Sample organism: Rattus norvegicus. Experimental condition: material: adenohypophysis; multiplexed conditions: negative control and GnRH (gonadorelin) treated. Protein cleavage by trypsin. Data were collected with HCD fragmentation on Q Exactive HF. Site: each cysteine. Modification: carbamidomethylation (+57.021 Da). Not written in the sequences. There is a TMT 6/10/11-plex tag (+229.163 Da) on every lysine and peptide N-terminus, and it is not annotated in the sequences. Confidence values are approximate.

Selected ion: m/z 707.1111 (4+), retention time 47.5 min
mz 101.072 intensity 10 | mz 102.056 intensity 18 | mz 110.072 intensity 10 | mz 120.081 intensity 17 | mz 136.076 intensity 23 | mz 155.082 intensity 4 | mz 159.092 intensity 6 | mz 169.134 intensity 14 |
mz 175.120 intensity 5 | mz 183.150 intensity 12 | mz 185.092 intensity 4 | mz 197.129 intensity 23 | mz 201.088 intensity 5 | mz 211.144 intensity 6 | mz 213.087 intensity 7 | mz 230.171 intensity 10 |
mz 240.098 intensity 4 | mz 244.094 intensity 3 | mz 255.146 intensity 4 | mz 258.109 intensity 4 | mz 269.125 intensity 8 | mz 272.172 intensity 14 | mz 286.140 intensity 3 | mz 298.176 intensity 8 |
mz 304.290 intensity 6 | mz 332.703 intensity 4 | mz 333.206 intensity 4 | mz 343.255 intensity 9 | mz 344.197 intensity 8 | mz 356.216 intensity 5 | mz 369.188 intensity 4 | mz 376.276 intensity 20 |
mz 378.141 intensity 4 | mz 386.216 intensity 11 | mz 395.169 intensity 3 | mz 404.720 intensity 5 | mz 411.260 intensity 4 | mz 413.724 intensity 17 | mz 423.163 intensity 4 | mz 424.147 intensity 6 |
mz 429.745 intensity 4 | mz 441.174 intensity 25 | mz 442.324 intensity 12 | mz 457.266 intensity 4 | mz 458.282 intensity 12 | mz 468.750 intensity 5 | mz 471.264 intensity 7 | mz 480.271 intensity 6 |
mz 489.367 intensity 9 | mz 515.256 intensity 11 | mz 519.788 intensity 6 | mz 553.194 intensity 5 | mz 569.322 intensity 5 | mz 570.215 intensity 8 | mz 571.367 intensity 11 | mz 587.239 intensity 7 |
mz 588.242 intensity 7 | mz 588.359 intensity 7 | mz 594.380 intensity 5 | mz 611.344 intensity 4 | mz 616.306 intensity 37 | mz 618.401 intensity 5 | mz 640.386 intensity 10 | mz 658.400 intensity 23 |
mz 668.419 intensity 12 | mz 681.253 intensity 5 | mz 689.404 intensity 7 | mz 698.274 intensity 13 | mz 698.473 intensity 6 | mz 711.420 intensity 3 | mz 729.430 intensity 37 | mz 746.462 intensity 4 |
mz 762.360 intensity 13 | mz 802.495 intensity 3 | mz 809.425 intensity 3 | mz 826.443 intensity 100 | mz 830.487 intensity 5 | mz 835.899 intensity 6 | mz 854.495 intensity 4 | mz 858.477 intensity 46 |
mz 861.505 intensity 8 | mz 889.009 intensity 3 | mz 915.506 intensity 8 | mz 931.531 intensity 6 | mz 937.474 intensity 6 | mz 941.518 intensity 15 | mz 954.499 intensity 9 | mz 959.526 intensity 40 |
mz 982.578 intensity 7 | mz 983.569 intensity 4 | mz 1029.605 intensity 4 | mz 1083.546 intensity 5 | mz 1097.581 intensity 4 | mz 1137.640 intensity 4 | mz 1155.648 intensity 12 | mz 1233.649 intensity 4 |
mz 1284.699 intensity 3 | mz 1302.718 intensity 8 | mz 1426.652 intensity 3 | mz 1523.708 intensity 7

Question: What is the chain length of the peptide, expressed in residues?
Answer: Its length is 24 residues.

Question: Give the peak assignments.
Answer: y1 = 175.12, y2 = 272.17, y3 = 386.22, y4 = 515.26, y5 = 616.31, y7 = 826.44, y7(2+) = 413.72, y8 = 954.50, y9 = 1083.55, y13 = 1426.65, y14 = 1523.71, y14(2+) = 762.36, y15(2+) = 835.90, b1 = 343.26, b2 = 458.28, b3 = 571.37, b4 = 658.40, b5 = 729.43, b6 = 858.48, b7 = 959.53, b9 = 1155.65, b10 = 1302.72, y2-NH3 = 255.15, y3-NH3 = 369.19, y7-NH3 = 809.43, y7-H2O(2+) = 404.72, y8-NH3 = 937.47, y8-H2O(2+) = 468.75, b4-H2O = 640.39, b5-H2O = 711.42, b7-H2O = 941.52, b9-H2O = 1137.64, b10-H2O = 1284.70, a6 = 830.49, a7 = 931.53, internal PG = 155.08, internal PV-CO = 169.13, internal PL-CO = 183.15, internal PV = 197.13, internal AE = 201.09, internal PL = 211.14, internal EQ-H2O = 240.10, internal EN = 244.09, internal EQ = 258.11, internal PGN = 269.13, internal TPV = 298.18, internal PVF = 344.20, internal PGNGD = 441.17, internal PGNGDE = 570.22, imm(Q) = 101.07, imm(E) = 102.06, imm(F) = 120.08, intact tag = 230.17

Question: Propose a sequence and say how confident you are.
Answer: LDLSAETPVFPGNGDEQPLTENPR
Assignment confidence: 0.99

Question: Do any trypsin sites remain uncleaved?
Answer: Zero.

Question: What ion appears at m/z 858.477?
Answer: Peak at m/z 858.477, assigned b6: the first 6 residues (LDLSAE), charge 1+.

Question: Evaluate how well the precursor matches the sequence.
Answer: The expected m/z is 707.1093, making the error +2.5 ppm.